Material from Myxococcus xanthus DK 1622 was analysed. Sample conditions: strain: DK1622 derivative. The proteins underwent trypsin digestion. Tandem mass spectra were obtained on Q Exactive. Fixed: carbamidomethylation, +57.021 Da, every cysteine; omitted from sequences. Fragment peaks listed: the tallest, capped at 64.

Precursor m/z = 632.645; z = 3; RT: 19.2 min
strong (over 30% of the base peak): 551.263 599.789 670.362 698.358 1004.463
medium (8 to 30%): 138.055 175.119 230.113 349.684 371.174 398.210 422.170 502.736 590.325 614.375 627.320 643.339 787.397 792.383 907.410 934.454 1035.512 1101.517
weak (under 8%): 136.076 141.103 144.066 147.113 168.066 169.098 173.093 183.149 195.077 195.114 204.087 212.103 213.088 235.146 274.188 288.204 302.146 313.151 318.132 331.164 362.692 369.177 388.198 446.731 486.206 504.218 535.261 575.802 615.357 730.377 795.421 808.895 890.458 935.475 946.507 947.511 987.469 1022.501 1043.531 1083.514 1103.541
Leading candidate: SGSRPAAAPPPDSDSTNIR
Match probability: 0.99
Elemental formula: C77H126N26O30; Explained intensity: 65%; Backbone bonds with an ion: 10 of 18; Protein's organism: Myxococcus xanthus; Observed mass: 1894.913 Da; Residues whose order the peaks leave open: S1-R4, P5-A7, S13-D14, S15-N17
Ions assigned: 141.10 PA-CO internal; 169.10 PA internal; 175.12 y1; 195.11 PP internal; 213.09 PD internal; 288.20 y2; 349.68 b8++; 388.20 b4; 398.21 b9++; 446.73 b10++; 502.74 y9++; 551.26 y10++; 590.33 y5; 599.79 y11++; 627.32 b7; 670.36 a8; 698.36 b8; 792.38 y7; 907.41 y8; 1004.46 y9; 1083.51 y10-H2O; 1101.52 y10
Probably mixed in: TQTFGSPAEAQK, charge 2, m/z 632.81; its peaks: 147.11 y1; 230.11 b2; 331.16 b3; 643.34 y6; 730.38 y7; 787.40 y8; 1035.51 y10